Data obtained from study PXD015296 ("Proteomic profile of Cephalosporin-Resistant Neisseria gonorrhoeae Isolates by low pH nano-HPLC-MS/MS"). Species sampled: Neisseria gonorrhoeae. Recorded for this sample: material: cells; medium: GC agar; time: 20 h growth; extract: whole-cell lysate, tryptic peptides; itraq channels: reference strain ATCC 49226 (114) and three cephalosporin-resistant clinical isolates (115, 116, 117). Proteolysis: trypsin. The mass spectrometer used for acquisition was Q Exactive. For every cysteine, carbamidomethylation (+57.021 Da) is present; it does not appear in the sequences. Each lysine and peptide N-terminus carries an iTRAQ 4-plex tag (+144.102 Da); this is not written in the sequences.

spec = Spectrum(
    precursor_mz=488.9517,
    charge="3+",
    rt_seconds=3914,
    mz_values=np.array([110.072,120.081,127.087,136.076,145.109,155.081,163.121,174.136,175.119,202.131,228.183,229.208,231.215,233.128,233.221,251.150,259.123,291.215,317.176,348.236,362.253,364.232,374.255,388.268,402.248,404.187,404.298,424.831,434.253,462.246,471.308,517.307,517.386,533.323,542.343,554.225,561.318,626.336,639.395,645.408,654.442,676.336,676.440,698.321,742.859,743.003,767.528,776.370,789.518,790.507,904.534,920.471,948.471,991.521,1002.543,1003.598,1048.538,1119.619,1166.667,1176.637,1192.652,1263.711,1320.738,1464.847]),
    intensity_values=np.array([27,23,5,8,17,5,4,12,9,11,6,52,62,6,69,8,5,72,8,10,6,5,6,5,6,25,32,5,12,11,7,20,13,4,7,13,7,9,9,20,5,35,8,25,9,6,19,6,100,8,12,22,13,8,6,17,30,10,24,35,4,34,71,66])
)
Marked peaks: 291.215 = y1 | 404.298 = y2 | 517.386 = y3 | 654.442 = y4 | 767.528 = y5 | 904.534 = y6 | 1003.598 = y7 | 1166.667 = y8 | 1263.711 = y9 | 202.131 = b1 | 462.246 = b3 | 561.318 = b4 | 698.321 = b5 | 948.471 = b7 | 174.136 = a1 | 434.253 = a3 | 533.323 = a4 | 920.471 = a7 | 1464.847 = p | 364.232 = internal-LHL | 110.072 = imm H | 136.076 = imm Y | 145.109 = tag ion
Proposed peptides:
- GPYVDLHLLK with a sodium ion in place of a proton (+21.982 Da) (unlocalised) (fairly high, 90%)
Protein match: Small ribosomal subunit protein uS19 (rpsS, Q5F5T1)